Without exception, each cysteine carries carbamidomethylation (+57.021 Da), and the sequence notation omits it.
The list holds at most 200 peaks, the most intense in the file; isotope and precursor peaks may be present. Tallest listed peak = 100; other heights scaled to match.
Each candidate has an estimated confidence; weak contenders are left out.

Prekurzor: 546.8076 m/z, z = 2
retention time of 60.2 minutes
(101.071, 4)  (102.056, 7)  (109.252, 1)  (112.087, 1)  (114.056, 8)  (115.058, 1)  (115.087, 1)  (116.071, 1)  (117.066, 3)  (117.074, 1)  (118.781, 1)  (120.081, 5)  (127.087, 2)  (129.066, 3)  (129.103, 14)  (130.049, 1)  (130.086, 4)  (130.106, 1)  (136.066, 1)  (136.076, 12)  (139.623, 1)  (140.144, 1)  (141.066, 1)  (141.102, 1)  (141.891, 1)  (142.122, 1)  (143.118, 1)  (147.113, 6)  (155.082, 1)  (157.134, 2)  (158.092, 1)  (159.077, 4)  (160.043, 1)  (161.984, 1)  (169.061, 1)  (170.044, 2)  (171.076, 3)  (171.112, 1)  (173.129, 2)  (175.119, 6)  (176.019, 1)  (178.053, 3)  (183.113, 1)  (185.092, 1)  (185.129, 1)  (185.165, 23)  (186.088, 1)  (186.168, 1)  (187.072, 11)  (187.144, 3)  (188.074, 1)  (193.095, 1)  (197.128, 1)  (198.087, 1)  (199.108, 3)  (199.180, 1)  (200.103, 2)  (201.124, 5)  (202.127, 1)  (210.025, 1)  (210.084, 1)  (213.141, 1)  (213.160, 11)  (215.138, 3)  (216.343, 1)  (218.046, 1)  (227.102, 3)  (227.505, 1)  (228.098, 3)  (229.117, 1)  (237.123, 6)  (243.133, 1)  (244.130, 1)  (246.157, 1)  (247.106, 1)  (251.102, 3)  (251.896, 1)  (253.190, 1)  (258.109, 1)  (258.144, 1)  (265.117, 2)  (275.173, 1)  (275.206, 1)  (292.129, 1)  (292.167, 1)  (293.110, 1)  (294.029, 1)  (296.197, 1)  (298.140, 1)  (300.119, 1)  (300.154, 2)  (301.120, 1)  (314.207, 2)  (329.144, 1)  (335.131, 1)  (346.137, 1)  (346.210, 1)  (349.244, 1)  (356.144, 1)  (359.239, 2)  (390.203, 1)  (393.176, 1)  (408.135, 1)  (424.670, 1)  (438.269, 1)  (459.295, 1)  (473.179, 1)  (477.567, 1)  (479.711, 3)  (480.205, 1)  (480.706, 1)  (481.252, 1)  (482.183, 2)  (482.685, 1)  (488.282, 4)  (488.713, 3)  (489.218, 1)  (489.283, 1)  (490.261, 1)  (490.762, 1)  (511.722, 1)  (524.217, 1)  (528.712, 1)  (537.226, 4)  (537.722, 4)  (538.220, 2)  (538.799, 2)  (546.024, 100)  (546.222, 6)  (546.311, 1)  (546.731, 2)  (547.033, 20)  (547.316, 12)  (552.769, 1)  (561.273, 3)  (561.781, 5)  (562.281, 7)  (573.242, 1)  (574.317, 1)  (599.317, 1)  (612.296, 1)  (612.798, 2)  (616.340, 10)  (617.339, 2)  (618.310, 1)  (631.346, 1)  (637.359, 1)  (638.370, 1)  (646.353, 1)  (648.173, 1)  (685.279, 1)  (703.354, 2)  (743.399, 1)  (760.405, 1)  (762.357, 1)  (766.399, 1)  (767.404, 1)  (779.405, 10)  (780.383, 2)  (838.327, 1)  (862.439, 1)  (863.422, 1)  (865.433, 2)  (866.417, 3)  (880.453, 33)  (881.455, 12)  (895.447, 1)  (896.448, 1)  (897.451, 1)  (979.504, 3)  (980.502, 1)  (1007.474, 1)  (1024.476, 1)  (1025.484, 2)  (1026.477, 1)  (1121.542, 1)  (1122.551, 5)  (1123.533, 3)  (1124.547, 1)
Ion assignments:
101.071	immonium Q
102.056	immonium E
112.087	immonium R-NH3
136.076	immonium Y
158.092	y1-NH3
175.119	y1
185.165	a2
186.168	a2 M+1
213.160	b2
246.157	y2
296.197	b3-H2O
314.207	b3
359.239	y3
390.203	y6++
393.176	internal TYQ
481.252	y8-H2O++
488.282	y4
489.283	y4 M+1
490.261	y8++
490.762	y8++ M+1
599.317	y5-NH3
616.340	y5
617.339	y5 M+1
779.405	y6
862.439	y7-H2O
863.422	y7-NH3
880.453	y7
881.455	y7 M+1
979.504	y8
980.502	y8 M+1
Ranked matches: {"LVTYQEIAR": 0.99}
Modified residues: none; Monoisotopic mass: 1091.5975 Da; Precursor mass error: +2.9 ppm; Share of listed intensity explained: 28%; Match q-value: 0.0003; Protein: Putative LysM domain-containing protein (RchiOBHm_Chr6g0280171, A0A2P6PT64); Measured neutral mass: 1091.601 Da

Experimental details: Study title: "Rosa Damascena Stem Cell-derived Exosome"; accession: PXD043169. The sample is from Rosa x damascena. Proteomic profiling of exosomes derived from Rosa damascena stem cells. Exosome proteins were separated by SDS-PAGE and the gel was cut into molecular-weight fractions that were digested and analysed by LC-MS/MS. Sample details: material: stem cell-derived exosome; extract: SDS-PAGE in-gel tryptic digest. Enzymatic digestion was performed using trypsin. The data come from Q Exactive.